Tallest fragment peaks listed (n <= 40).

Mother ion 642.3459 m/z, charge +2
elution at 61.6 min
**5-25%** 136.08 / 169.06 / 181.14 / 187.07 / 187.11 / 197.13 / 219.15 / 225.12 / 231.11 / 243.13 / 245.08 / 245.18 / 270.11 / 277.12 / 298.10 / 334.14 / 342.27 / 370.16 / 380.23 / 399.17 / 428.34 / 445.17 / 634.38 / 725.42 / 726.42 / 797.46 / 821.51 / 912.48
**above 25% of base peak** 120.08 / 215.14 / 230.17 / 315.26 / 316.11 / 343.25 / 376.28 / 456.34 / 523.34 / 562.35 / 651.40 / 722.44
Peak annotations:
y1: 376.28
y2: 523.34
y3: 651.40
y4: 722.44
y5: 821.51
b2: 187.07
b3: 316.11
y3-17: 634.38
b2-18: 169.06
b3-18: 298.10
b4-18: 445.17
internal-GEF: 334.14
imm(F): 120.08
tag ion: 230.17
Peptide candidates:
1. EGEFVAQFK(tmt), probability 0.99
Mods: a TMT 6/10/11-plex tag on K9
Elemental formula: C57[13C]4H91N12[15N]O17
Monoisotopic mass: 1282.6760 Da
Mass error: +0.9 ppm
Source protein: Proliferation-associated protein 2G4 (PA2G4, Q9UQ80)
Residues: 312-320
Order not shown by the fragments: E1-G2

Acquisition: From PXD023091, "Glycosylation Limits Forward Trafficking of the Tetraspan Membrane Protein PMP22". Source organism: Homo sapiens. The sample: strain: HEK293; material: cell lysate; treatment: anti-myc co-immunoprecipitation (PMP22 bait); extract: anti-myc immunoprecipitate; method: TMT 6-plex, MudPIT LC-MS/MS. The protease here was trypsin. Ion dissociation was performed by HCD.